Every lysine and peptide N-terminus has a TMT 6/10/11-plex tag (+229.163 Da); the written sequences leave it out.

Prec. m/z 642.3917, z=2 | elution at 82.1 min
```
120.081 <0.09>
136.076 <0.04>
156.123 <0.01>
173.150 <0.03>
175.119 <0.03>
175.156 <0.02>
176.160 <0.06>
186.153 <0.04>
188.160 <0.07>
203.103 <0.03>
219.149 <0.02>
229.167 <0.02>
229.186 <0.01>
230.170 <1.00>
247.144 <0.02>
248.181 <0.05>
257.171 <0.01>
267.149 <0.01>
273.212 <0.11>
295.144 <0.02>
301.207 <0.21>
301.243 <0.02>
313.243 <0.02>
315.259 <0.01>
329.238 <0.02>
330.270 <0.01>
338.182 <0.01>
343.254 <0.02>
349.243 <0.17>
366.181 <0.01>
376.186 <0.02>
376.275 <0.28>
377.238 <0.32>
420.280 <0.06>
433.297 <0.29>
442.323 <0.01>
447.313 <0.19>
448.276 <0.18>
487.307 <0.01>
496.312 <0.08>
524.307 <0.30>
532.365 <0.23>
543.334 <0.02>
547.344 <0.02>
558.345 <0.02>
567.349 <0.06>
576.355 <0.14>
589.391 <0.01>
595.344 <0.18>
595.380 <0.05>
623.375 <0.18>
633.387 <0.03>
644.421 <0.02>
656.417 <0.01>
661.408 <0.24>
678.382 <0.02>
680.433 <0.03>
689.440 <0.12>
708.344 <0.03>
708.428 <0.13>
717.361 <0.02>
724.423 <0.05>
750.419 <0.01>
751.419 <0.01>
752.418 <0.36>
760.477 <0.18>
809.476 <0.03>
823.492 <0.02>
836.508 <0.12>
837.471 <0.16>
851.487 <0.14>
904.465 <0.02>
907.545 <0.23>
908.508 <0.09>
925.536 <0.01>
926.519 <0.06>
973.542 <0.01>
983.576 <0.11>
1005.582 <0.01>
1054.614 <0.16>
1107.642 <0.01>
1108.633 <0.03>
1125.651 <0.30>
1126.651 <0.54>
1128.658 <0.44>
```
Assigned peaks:
  376.28 y1+ +K
  447.31 y2+ +A
  576.36 y3+ +E
  689.44 y4+ +L
  836.51 y5+ +F
  983.58 y6+ +F
  301.21 b1+ +A
  448.28 b2+ +F
  595.34 b3+ +F
  708.43 b4+ +L
  837.47 b5+ +E
  908.51 b6+ +A
  558.35 y3-H2O+
  273.21 a1+
  420.28 a2+
  567.35 a3+
  680.43 a4+
  809.48 a5+
  633.39 precursor-H2O++
  120.08 imm(F)
  230.17 cleaved tag
Sequence: AFFLEAK [high]
Modifications: only the fixed ones | Explained intensity: 39% | Backbone bonds with an ion: 6 of 6 | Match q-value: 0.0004 | From protein: Acyl-CoA synthetase X3 (Acsx3, Q9VDU1) | Precursor neutral mass: 1282.769 Da | Stretches of unproven order: none

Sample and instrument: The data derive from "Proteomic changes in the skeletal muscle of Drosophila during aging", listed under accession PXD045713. The origin of the sample is Drosophila melanogaster. The sample: run type: fraction series; strain: w1118; material: thorax (skeletal muscle), male; mixed conditions: age 1 week and 8 weeks; fraction: 11. Proteins were proteolysed with trypsin. Mass spectrometer: Orbitrap Fusion. Fragmentation method: HCD.